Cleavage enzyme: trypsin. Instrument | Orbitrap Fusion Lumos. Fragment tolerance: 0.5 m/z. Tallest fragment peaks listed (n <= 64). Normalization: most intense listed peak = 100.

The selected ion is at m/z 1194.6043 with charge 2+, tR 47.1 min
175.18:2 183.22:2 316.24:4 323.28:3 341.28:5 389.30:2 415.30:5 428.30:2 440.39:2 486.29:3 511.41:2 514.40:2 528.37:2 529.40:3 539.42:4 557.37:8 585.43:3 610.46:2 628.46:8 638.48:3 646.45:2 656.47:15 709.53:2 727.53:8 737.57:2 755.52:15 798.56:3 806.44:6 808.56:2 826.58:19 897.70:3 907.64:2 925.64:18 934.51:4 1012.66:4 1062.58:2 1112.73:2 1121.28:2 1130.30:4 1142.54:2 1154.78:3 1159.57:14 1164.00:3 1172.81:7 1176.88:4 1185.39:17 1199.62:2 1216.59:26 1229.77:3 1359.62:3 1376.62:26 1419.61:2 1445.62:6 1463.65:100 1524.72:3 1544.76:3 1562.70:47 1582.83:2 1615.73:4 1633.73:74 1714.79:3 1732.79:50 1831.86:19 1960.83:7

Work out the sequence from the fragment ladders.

A neutral mass of 2387.194 Da follows from the precursor at m/z 1194.6043 with charge 2+.

For the y series, read from the C-terminus and start from water plus a proton (19.018):
y1 175.18: +156.16 = R
y3 389.30: +214.12 = possibly D + V, or L/I + T
y5 646.45: +257.15 = possibly A + W, or C(+57.02) + P, or E + K/Q, or R + T
y6 806.44: +159.99 = C(+57.02)
y7 934.51: +128.07 = K/Q
y8 1062.58: +128.07 = K/Q
y9 1159.57: +96.99 = P
y10 1216.59: +57.02 = G
y11 1376.62: +160.03 = C(+57.02)
y12 1463.65: +87.03 = S
y13 1562.70: +99.05 = V
y14 1633.73: +71.03 = A
y15 1732.79: +99.06 = V
y16 1831.86: +99.07 = V
y17 1960.83: +128.97 = E
From the last y ion up to MH+: 427.37 = residues not identified by this step

b series (read from the N-terminus; start 1.007, a proton):
b? 341.28: +340.27 = residues not identified by this step
b? 428.30: +87.02 = S
b? 557.37: +129.07 = E
b? 656.47: +99.10 = V
b? 755.52: +99.05 = V
b? 826.58: +71.06 = A
b? 925.64: +99.06 = V
b? 1012.66: +87.02 = S
b? 1172.81: +160.15 = C(+57.02)
b? 1229.77: +56.96 = G
b? 1582.83: +353.06 = residues not identified by this step

Reading, N- to C-terminus: [gap 340.27]SEVVAVSC[Carbamidomethyl]GP(K/Q)(K/Q)C[Carbamidomethyl][gap 257.15][gap 214.12]R (unresolved stretches are given as masses).

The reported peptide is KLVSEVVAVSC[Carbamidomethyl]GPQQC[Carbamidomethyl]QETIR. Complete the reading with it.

340.27 Da is KLV, whose residues add up to 340.247.
257.15 Da is QE, whose residues add up to 257.101.
214.12 Da is TI, whose residues add up to 214.132.
Its calculated mass is 2387.194 Da, and the precursor gives 2387.194.

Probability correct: 0.99
Fragment annotation: 175.18 [y1], 389.30 [y3], 646.45 [y5], 806.44 [y6], 934.51 [y7], 1062.58 [y8], 1159.57 [y9], 1216.59 [y10], 1376.62 [y11], 1463.65 [y12], 1562.70 [y13], 1633.73 [y14], 1732.79 [y15], 1831.86 [y16], 1960.83 [y17], 341.28 [b3], 428.30 [b4], 557.37 [b5], 656.47 [b6], 755.52 [b7], 826.58 [b8], 925.64 [b9], 1012.66 [b10], 1172.81 [b11], 1229.77 [b12], 1582.83 [b15], 1142.54 [y9-NH3], 1199.62 [y10-NH3], 1359.62 [y11-NH3], 1445.62 [y12-H2O], 1544.76 [y13-H2O], 1615.73 [y14-H2O], 1714.79 [y15-H2O], 323.28 [b3-H2O], 539.42 [b5-H2O], 638.48 [b6-H2O], 737.57 [b7-H2O], 808.56 [b8-H2O], 907.64 [b9-H2O], 1154.78 [b11-H2O], 529.40 [a5], 727.53 [a7], 798.56 [a8], 897.70 [a9], 1185.39 [parent-H2O++]